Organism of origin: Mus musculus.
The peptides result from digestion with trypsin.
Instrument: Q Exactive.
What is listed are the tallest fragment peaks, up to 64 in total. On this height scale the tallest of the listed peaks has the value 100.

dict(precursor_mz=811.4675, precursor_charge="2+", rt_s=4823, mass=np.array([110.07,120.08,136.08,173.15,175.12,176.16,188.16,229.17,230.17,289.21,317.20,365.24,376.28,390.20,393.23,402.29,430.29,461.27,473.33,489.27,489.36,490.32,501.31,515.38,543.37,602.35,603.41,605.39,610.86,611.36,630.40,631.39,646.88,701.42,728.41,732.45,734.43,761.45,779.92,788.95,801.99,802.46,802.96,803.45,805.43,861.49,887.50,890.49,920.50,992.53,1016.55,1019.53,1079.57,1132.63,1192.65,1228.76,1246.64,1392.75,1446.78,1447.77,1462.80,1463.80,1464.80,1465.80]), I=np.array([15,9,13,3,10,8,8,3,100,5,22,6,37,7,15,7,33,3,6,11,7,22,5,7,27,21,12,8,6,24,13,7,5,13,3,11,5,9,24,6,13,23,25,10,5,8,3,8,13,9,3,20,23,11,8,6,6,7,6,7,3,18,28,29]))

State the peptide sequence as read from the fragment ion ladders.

The precursor appears at m/z 811.4675 with charge 2+; its neutral mass is 1620.920 Da.

With water plus a proton (19.018) as the starting point, the y ladder from the C-terminus reads:
y1 376.28: +357.26 = K(+229.16)
y2 490.32: +114.04 = N
y3 603.41: +113.09 = L/I
y4 732.45: +129.04 = E
y5 861.49: +129.04 = E
y6 992.53: +131.04 = M
y7 1079.57: +87.04 = S
y8 1192.65: +113.08 = L/I
Remaining mass between the last y ion and MH+: 429.28 = a mass that would fit L/I + S, or T + V, after taking off the terminal +229.16

b-ion series, N-terminus onward, starting at 1.007 (a proton):
b1 317.20: +316.19 = S with the terminal +229.16
b2 430.29: +113.09 = L/I
b3 543.37: +113.08 = L/I
b4 630.40: +87.03 = S
b5 761.45: +131.05 = M
b6 890.49: +129.04 = E
b7 1019.53: +129.04 = E
b8 1132.63: +113.10 = L/I
Delta mass, final b ion to full peptide (MH+ minus water): 471.29 = a mass that would fit K(+229.16) + N

We match the spectrum to [+229.1629]-SLISMEEINK[+229.1629], calculated mass 1620.916 Da. Caveat: nothing in these steps tells L from I.

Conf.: near certain
Peaks accounted for:
- y1, 376.28
- y2, 490.32
- y3, 603.41
- y4, 732.45
- y5, 861.49
- y6, 992.53
- y7, 1079.57
- y8, 1192.65
- b1, 317.20
- b2, 430.29
- b3, 543.37
- b4, 630.40
- b5, 761.45
- b6, 890.49
- b7, 1019.53
- b8, 1132.63
- a1, 289.21
- a2, 402.29
- a3, 515.38
- prec-H2O^2, 802.46
- prec-NH3^2, 802.96
- cleaved tag, 230.17